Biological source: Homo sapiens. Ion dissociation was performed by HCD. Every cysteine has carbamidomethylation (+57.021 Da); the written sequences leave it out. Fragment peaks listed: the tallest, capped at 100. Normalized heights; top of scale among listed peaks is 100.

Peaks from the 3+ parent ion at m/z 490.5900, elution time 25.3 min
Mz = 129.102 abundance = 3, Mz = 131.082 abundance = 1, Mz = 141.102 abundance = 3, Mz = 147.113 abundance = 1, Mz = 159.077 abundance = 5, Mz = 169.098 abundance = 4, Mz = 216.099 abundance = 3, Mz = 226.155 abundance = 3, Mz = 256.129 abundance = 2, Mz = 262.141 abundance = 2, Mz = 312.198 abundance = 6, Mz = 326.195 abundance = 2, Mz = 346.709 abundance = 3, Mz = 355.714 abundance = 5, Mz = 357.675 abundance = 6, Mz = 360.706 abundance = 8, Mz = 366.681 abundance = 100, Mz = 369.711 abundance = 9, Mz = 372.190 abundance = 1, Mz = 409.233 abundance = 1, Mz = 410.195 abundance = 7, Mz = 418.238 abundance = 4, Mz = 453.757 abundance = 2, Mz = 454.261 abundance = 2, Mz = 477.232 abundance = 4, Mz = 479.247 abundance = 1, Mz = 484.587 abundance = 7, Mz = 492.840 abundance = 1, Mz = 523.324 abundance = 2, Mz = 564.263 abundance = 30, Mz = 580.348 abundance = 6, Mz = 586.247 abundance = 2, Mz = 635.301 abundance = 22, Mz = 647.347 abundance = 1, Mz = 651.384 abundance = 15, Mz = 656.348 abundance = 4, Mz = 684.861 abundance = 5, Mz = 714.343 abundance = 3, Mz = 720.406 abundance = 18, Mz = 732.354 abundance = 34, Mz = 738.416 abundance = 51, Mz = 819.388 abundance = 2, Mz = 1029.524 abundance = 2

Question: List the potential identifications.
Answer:
1. TGGPKPLSPASSQDK (high)

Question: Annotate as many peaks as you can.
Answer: {"y7 2+": 366.681, "b8": 738.416, "y7": 732.354, "y5": 564.263, "y6": 635.301, "b8-H2O": 720.406, "b7": 651.384, "b8 2+": 369.711, "b8-H2O 2+": 360.706, "y8 2+": 410.195, "p-H2O 3+": 484.587, "y7-H2O 2+": 357.675, "b2": 159.077, "y14 2+": 684.861, "y4": 477.232, "y13 2+": 656.348, "b9 2+": 418.238, "internal PA": 169.098, "internal PA-CO": 141.102, "b3": 216.099, "internal PK": 226.155, "y1-H2O": 129.102, "y7-H2O": 714.343, "internal PKPLS": 523.324, "internal PASSQD": 586.247, "y8": 819.388, "b10 2+ isotope": 454.261, "y10": 1029.524, "b7 2+": 326.195, "y2": 262.141, "b10 2+": 453.757, "internal SPA": 256.129, "y1": 147.113, "y3-H2O": 372.190, "b9-H2O 2+": 409.233, "a2": 131.082, "y13-H2O 2+": 647.347}

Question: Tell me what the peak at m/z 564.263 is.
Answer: The identity of the m/z 564.263 peak is y5: the last 5 residues (SSQDK), charge 1+.

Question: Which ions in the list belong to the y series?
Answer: y1, y2, y4, y5, y6, y7, y8, y10, y13 and y14.

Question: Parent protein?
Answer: Signal-transducing adaptor protein 2 (STAP2, Q9UGK3), residues 282 to 296.